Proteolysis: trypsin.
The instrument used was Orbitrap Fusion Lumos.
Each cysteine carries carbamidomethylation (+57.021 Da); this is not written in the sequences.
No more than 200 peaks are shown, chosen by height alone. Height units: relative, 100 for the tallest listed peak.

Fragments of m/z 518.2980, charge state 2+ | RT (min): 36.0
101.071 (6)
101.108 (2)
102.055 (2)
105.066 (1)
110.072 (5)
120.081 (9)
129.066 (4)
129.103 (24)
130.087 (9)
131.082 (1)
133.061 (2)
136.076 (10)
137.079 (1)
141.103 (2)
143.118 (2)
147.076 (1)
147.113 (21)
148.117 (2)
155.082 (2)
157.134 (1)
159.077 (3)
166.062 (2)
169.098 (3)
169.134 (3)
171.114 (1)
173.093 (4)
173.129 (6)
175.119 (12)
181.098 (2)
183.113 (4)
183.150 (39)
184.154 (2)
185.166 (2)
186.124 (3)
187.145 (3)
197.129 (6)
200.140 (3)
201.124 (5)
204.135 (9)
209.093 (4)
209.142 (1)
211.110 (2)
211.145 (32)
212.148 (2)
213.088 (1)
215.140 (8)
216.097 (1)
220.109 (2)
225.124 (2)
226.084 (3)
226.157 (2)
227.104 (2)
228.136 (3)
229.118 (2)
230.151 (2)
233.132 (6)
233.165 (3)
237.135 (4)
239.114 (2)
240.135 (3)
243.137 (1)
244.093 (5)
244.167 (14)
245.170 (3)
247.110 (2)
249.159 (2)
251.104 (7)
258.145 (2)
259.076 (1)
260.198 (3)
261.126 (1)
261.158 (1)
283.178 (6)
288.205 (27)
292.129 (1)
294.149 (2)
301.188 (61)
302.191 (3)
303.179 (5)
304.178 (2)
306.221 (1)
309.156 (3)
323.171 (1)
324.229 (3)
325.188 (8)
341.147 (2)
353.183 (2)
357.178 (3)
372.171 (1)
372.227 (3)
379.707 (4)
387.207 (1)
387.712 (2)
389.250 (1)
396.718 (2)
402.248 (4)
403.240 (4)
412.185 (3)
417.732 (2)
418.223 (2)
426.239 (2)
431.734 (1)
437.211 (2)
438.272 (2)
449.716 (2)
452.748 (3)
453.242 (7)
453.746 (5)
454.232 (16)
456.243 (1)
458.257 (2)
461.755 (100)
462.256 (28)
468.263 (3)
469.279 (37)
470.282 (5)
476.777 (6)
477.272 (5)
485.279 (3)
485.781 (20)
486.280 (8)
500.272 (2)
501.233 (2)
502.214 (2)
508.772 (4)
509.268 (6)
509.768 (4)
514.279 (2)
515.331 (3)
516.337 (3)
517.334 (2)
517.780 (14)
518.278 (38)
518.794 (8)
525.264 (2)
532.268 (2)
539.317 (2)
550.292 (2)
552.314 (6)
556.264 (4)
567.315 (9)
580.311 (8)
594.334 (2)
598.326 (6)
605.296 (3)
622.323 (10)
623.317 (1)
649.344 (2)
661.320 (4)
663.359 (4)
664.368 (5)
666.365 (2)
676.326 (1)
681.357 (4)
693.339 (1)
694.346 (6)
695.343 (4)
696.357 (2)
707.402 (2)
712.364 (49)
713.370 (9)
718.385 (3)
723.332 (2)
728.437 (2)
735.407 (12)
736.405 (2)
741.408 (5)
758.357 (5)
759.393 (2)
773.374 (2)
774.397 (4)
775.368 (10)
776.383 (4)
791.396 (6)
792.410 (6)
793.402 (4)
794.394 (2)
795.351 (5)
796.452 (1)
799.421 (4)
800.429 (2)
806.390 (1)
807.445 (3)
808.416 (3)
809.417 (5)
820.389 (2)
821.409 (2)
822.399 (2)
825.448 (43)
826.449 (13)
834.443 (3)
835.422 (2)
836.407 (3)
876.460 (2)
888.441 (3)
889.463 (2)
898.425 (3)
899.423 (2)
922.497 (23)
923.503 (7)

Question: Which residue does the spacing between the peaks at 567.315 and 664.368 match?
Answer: That is a gap of 97.053, so it matches proline (P) (residue mass 97.053).

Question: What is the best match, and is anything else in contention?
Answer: {"LPINEPAPGK": "99%"}

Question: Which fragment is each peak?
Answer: 101.108 -> Imm-K, 102.055 -> Imm-E, 129.103 -> y1-H2O, 130.087 -> y1-NH3, 141.103 -> internal PA-CO, 147.113 -> y1, 148.117 -> y1 iso1, 155.082 -> internal PG, 169.098 -> internal PA, 183.150 -> a2, 184.154 -> a2 iso1, 186.124 -> y2-H2O, 200.140 -> internal IN-CO, 204.135 -> y2, 209.093 -> internal EP-H2O, 211.145 -> b2, 212.148 -> b2 iso1, 216.097 -> internal NE-CO, 226.084 -> internal NE-H2O, 227.104 -> internal EP, 228.136 -> internal IN, 244.093 -> internal NE, 283.178 -> y3-H2O, 301.188 -> y3, 302.191 -> y3 iso1, 306.221 -> b3-H2O, 323.171 -> internal PAPG, 324.229 -> b3, 325.188 -> internal PIN, 341.147 -> internal NEP, 357.178 -> internal INE, 372.227 -> y4, 412.185 -> internal NEPA, 438.272 -> b4, 452.748 -> y9-H2O^2, 453.242 -> y9-NH3^2, 453.746 -> y9-NH3^2 iso1, 454.232 -> internal PINE, 461.755 -> y9^2, 462.256 -> y9^2 iso1, 469.279 -> y5, 470.282 -> y5 iso1, 539.317 -> a5, 550.292 -> b5-NH3, 567.315 -> b5, 580.311 -> y6-H2O, 598.326 -> y6, 622.323 -> internal PINEPA, 664.368 -> b6, 712.364 -> y7, 713.370 -> y7 iso1, 718.385 -> b7-NH3, 735.407 -> b7, 736.405 -> b7 iso1, 807.445 -> y8-H2O, 808.416 -> y8-NH3, 825.448 -> y8, 826.449 -> y8 iso1, 922.497 -> y9, 923.503 -> y9 iso1

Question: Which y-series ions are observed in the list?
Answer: y1, y2, y3, y4, y5, y6, y7, y8 and y9.

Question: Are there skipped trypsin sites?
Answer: Missed cleavages: none.

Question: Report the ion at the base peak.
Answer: The peak at m/z 461.755 is y9^2: the last 9 residues (PINEPAPGK), charge 2+.

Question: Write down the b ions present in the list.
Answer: b2, b3, b4, b5, b6 and b7.